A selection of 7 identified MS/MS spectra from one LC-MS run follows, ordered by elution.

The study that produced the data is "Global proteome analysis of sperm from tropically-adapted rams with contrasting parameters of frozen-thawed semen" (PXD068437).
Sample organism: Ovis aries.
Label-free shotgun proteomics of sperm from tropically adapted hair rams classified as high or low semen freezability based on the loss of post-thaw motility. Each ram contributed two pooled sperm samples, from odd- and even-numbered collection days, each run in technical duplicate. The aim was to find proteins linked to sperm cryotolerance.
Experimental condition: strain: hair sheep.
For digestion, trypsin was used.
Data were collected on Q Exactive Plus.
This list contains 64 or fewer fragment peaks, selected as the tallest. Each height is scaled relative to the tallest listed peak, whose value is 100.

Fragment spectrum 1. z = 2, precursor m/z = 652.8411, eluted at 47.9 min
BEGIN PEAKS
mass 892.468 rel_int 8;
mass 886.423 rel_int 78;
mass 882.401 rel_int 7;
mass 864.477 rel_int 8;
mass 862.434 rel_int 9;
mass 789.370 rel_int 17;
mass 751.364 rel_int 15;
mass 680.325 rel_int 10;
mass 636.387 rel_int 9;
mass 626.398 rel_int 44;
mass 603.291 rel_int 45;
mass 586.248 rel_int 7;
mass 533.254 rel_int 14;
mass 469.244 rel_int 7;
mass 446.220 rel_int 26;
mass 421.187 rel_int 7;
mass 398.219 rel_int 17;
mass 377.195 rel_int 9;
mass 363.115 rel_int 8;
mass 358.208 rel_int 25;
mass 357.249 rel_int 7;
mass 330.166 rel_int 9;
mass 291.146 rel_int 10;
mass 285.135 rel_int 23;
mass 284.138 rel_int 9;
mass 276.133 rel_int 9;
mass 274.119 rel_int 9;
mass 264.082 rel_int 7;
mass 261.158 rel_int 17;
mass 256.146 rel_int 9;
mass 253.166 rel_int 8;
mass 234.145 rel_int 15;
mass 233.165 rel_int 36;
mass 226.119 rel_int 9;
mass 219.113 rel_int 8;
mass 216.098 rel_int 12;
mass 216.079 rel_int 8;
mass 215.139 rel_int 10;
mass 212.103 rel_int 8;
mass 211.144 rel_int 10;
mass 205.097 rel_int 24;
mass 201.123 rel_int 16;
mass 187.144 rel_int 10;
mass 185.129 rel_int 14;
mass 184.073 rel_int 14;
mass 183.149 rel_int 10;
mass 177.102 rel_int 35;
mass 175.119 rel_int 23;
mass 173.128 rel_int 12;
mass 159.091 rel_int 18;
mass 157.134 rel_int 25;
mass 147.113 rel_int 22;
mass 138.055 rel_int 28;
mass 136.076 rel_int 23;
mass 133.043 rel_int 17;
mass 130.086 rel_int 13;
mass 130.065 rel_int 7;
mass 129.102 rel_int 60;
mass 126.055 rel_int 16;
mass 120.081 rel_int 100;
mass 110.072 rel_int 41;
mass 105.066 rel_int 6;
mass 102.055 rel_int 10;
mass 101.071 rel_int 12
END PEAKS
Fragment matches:
147.113: y1 +K
261.158: y2 +N
358.208: y3 +P
862.434: y7
215.139: b2 +IT
330.166: b3 +D
129.102: y1-H2O
130.086: y1-NH3
469.244: y4-H2O
187.144: a2
102.055: imm. E
120.081: imm. F
Proposed sequence: ITDIFEVEPNK - 99%
Elemental formula: C59H93N13O20
Precursor error: +1.3 ppm
Cleavages seen: 6 of 10
Precursor neutral mass: 1303.668 Da
Residues the ladder does not order: I1-T2, F5-E8

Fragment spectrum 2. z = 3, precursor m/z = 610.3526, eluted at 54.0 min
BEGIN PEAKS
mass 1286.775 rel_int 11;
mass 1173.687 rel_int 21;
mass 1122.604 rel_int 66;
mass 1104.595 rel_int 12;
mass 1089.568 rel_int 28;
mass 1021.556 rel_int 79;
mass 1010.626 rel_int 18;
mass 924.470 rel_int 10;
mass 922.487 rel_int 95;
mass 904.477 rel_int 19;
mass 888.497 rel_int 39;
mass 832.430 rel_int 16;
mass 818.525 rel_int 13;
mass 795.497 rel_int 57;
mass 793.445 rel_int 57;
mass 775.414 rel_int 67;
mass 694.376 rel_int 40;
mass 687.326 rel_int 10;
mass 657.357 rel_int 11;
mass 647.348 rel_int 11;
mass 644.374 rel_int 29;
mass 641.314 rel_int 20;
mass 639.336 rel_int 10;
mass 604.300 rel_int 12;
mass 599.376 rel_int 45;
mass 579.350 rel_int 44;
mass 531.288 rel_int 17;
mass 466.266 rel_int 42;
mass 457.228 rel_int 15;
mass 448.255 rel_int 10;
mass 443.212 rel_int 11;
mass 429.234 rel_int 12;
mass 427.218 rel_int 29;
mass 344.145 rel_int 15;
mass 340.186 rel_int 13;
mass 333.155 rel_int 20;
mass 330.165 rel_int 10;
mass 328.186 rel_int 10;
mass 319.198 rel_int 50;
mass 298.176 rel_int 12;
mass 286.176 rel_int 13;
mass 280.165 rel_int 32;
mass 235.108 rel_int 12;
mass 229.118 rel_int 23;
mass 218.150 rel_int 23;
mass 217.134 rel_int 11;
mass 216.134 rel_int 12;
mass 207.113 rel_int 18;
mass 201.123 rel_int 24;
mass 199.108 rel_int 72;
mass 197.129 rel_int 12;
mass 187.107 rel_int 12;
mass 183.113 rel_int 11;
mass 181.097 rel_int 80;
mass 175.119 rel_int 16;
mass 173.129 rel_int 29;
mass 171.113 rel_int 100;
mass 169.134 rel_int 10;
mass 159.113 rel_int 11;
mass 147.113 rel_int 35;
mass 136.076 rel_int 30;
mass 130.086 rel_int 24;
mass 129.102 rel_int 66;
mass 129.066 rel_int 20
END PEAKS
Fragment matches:
147.113: y1 +K
599.376: y5
795.497: y7 +PV
1010.626: y9 +SK
1173.687: y10 +Y
1286.775: y11 +L
129.066: b2 +AG
129.102: y1-H2O
130.086: y1-NH3
136.076: imm. Y
Proposed sequence: AGESVVLYSKPVPELLK - 90%
Elemental formula: C85H141N19O25
Precursor error: +0.7 ppm
Cleavages seen: 7 of 16
Precursor neutral mass: 1828.036 Da
Residues the ladder does not order: A1-G2, E3-V6, S9-K10, P11-V12, P13-L16

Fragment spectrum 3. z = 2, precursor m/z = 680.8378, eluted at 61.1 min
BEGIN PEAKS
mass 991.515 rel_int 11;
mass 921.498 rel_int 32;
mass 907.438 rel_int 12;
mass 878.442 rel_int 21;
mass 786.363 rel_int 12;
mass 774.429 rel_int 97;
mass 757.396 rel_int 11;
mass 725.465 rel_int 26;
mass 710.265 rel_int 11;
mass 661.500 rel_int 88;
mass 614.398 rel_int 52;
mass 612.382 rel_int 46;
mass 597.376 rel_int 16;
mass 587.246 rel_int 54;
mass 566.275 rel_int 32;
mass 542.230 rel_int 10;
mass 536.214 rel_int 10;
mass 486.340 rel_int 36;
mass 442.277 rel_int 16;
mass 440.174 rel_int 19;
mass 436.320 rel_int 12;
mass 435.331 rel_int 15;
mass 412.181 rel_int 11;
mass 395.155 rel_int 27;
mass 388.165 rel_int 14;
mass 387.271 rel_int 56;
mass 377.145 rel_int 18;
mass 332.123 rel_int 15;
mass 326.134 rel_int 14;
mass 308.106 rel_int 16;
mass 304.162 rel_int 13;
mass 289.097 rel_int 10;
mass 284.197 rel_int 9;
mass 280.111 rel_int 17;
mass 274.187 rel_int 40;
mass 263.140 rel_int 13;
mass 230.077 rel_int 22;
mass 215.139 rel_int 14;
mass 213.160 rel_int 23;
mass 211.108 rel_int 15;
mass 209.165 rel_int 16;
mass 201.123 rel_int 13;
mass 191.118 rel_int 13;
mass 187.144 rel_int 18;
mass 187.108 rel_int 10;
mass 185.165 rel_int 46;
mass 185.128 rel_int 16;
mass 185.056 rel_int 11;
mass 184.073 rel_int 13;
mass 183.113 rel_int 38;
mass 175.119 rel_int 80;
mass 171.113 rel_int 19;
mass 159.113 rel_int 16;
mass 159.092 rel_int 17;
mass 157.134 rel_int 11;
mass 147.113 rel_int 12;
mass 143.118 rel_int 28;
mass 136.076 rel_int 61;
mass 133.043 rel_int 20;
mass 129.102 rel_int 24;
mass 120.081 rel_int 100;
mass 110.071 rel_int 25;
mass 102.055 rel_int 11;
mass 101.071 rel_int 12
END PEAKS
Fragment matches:
175.119: y1 +R
274.187: y2 +V
387.271: y3 +I
486.340: y4 +V
614.398: y5 +Q
774.429: y6 +C[Carbamidomethyl]
921.498: y7 +F
211.108: b2 +[Gln->pyro-Glu]-QV
326.134: b3 +D
440.174: b4 +N
587.246: b5 +F
597.376: y5-NH3
757.396: y6-NH3
183.113: a2
412.181: a4
185.165: int(VI-CO)
213.160: int(VI)
230.077: int(DN)
280.111: int(FC[Carbamidomethyl]-CO)
289.097: int(C[Carbamidomethyl]Q)
308.106: int(FC[Carbamidomethyl])
377.145: int(DNF)
388.165: int(C[Carbamidomethyl]QV)
101.071: imm. Q
120.081: imm. F
133.043: imm. C(cam)
Proposed sequence: [Gln->pyro-Glu]-QVDNFC[Carbamidomethyl]QVIVR - 99%
Elemental formula: C59H93N17O18S
Precursor error: +0.4 ppm
Cleavages seen: 9 of 10
Precursor neutral mass: 1359.661 Da
Residues the ladder does not order: Q1-V2

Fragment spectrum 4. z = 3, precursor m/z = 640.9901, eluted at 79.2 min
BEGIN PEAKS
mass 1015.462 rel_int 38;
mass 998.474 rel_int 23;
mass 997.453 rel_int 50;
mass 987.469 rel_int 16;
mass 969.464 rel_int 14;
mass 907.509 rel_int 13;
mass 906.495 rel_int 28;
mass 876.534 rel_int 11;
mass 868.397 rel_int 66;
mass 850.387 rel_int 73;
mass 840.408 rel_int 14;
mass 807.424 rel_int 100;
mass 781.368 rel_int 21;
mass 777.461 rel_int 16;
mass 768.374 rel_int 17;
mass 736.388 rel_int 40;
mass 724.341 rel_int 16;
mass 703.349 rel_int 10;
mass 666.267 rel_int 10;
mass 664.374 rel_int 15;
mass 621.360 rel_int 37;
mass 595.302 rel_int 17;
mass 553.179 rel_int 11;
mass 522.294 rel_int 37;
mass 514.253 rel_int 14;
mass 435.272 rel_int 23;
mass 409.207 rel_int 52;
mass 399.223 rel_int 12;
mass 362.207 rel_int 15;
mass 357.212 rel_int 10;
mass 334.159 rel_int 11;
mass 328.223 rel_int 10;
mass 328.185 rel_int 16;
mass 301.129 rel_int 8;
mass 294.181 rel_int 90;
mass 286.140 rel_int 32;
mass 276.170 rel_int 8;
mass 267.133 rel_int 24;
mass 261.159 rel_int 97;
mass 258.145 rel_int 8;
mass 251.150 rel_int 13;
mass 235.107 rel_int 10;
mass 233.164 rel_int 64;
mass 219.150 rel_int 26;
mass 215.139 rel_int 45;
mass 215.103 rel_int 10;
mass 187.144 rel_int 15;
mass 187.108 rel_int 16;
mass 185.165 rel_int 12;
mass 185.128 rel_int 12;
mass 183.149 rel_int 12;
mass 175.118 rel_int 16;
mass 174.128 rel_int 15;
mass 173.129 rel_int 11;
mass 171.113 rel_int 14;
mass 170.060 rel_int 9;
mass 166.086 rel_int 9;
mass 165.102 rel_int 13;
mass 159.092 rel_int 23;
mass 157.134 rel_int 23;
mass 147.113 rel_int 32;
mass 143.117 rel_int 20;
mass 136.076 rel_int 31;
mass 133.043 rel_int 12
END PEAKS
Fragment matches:
147.113: y1 +K
294.181: y2 +F
409.207: y3 +D
522.294: y4 +I
621.360: y5 +V
736.388: y6 +D
807.424: y7 +A
906.495: y8 +V
185.128: b2 +AL
435.272: b4 +LH
595.302: b5 +C[Carbamidomethyl]
724.341: b6 +E
781.368: b7 +G
868.397: b8 +S
1015.462: b9 +F
276.170: y2-H2O
850.387: b8-H2O
997.453: b9-H2O
157.134: a2
840.408: a8
987.469: a9
143.117: int(VA-CO)
171.113: int(VA)
187.108: int(DV-CO)
215.103: int(DV)
235.107: int(SF)
251.150: int(LH)
286.140: int(VAD)
328.185: int(DVI)
399.223: int(ADVI)
133.043: imm. C(cam)
Proposed sequence: ALLHC[Carbamidomethyl]EGSFVADVIDFK - 99%
Elemental formula: C87H133N21O26S
Precursor error: +1.7 ppm
Cleavages seen: 14 of 16
Precursor neutral mass: 1919.948 Da
Residues the ladder does not order: A1-L2, L3-H4

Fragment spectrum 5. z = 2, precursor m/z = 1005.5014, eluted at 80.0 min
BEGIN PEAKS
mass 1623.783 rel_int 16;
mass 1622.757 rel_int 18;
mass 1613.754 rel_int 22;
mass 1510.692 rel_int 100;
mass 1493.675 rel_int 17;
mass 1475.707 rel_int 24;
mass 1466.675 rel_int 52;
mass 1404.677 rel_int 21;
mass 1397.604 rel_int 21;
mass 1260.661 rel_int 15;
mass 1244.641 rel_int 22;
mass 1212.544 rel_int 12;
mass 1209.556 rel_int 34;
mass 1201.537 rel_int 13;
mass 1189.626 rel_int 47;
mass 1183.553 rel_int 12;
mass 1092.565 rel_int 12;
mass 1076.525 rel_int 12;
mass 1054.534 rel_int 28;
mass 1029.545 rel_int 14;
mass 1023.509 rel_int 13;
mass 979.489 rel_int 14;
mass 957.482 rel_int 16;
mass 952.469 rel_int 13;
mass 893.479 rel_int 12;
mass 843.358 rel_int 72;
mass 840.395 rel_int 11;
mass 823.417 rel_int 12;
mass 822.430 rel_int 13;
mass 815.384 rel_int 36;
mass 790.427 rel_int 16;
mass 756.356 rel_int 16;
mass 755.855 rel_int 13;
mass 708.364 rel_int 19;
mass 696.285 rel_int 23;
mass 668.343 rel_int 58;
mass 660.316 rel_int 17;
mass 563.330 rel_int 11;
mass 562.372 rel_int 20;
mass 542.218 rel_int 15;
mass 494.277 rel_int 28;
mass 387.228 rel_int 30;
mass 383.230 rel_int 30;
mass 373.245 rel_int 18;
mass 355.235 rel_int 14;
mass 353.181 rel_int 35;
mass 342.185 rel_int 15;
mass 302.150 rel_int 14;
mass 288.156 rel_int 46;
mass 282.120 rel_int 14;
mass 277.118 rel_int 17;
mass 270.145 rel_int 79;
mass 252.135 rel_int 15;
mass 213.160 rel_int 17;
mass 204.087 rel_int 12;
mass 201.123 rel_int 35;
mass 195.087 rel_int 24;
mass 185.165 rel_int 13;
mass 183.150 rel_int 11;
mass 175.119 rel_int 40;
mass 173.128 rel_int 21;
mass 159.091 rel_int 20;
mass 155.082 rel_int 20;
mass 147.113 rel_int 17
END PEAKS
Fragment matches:
147.113: y1 +K
668.343: y5
952.469: y7 +HF
1209.556: y9 +PC[Carbamidomethyl]
1510.692: y12 +PGF
755.855: y12++
201.123: b2 +IS
288.156: b3 +S
1493.675: y12-NH3
270.145: b3-H2O
383.230: b4-H2O
173.128: a2
302.150: int(PGF)
542.218: int(FPC[Carbamidomethyl]H)
756.356: y12++ 13C
Proposed sequence: ISSLVPGFPC[Carbamidomethyl]HFPFNYK - 90%
Elemental formula: C97H136N22O23S
Precursor error: +0.6 ppm
Cleavages seen: 7 of 16
Precursor neutral mass: 2008.988 Da
Residues the ladder does not order: I1-S2, L4-V5, P6-F8, P9-C10, H11-F12, P13-Y16

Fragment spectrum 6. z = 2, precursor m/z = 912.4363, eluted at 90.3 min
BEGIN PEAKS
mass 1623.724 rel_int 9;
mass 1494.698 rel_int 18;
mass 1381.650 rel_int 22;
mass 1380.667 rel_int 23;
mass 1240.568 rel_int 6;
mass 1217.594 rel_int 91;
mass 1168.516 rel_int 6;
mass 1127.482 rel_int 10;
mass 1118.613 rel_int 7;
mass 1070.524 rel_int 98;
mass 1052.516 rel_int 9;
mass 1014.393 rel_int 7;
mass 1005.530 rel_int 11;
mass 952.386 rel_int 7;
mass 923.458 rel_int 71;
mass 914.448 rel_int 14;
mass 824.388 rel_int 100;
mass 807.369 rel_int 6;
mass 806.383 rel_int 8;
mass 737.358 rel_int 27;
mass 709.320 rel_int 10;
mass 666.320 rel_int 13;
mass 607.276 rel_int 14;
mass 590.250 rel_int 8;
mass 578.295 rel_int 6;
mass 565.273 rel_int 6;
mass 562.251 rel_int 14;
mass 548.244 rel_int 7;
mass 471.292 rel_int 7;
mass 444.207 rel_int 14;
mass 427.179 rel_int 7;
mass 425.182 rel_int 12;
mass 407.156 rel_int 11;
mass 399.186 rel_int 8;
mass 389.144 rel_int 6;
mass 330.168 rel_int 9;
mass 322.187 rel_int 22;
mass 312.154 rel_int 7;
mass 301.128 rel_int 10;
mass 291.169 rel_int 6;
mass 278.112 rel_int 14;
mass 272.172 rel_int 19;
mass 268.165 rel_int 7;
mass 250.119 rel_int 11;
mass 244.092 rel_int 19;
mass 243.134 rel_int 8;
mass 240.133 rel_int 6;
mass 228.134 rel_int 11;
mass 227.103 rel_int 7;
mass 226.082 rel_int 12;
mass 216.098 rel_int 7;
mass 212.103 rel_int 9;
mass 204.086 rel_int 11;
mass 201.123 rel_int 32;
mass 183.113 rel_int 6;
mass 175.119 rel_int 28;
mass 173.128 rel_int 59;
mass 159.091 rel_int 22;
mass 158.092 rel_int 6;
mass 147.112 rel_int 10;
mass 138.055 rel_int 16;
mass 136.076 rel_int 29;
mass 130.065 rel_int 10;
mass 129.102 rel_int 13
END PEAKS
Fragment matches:
175.119: y1 +R
322.187: y2 +F
565.273: y4 +NE
666.320: y5 +T
737.358: y6 +A
824.388: y7 +S
923.458: y8 +V
1070.524: y9 +F
1217.594: y10 +F
1380.667: y11 +Y
1494.698: y12 +N
201.123: b2 +SL
330.168: b3 +E
444.207: b4 +N
607.276: b5 +Y
158.092: y1-NH3
548.244: y4-NH3
806.383: y7-H2O
807.369: y7-NH3
1052.516: y9-H2O
183.113: b2-H2O
312.154: b3-H2O
427.179: b4-NH3
590.250: b5-NH3
173.128: a2
216.098: int(TN)
226.082: int(EN-H2O)
243.134: int(LE)
244.092: int(EN)
250.119: int(NY-CO)
278.112: int(NY)
389.144: int(ENY-H2O)
407.156: int(ENY)
425.182: int(NYF)
136.076: imm. Y
Proposed sequence: SLENYFFVSATNEFR - 99%
Elemental formula: C84H118N20O26
Precursor error: +3.0 ppm
Cleavages seen: 12 of 14
Precursor neutral mass: 1822.858 Da
Residues the ladder does not order: S1-L2, N12-E13

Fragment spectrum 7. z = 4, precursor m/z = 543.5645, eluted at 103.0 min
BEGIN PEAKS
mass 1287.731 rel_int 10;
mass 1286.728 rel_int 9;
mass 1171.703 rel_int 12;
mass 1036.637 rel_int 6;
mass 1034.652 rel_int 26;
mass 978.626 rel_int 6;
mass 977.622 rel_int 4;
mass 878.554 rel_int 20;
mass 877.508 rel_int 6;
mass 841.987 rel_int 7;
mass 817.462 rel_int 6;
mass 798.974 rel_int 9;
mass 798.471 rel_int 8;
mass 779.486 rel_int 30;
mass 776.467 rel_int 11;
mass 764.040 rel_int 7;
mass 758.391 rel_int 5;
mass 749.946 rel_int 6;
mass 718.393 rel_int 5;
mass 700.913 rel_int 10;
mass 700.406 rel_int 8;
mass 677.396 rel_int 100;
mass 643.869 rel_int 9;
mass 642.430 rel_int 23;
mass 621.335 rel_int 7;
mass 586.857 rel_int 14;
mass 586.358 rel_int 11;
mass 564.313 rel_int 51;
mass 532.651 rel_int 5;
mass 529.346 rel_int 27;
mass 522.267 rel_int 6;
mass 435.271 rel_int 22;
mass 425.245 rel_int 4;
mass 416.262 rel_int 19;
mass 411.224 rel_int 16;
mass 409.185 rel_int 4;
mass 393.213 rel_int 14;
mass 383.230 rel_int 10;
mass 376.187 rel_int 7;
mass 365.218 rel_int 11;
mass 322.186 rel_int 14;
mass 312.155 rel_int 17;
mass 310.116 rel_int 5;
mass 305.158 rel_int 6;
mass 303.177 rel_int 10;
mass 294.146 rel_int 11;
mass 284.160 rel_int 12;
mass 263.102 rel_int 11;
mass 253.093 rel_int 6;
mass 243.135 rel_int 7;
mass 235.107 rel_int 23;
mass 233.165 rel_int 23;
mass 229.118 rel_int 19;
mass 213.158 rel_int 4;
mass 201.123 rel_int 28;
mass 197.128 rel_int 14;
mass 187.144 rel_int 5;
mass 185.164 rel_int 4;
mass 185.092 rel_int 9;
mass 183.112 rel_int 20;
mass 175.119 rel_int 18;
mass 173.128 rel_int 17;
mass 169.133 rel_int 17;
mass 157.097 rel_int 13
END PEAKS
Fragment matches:
175.119: y1 +R
303.177: y3 +GA
416.262: y4 +L
529.346: y5 +I
642.430: y6 +L
779.486: y7 +H
878.554: y8 +V
977.622: y9 +V
1034.652: y10 +G
1171.703: y11 +H
586.358: y11++
1286.728: y12 +D
643.869: y12++
700.406: y13++ +I
749.946: y14++ +V
798.471: y15++ +P
532.651: y15+++
841.987: y16++ +S
229.118: b2 +LD
376.187: b3 +F
201.123: a2
284.160: int(SPV)
310.116: int(DHG)
409.185: int(DHGV)
586.857: y11++ 13C
700.913: y13++ 13C
798.974: y15++ 13C
1287.731: y12 13C
Proposed sequence: LDFISPVIDHGVVHLILGAR - 99%
Elemental formula: C101H163N27O26
Precursor error: +1.2 ppm
Cleavages seen: 17 of 19
Precursor neutral mass: 2170.229 Da
Residues the ladder does not order: L1-D2, G18-A19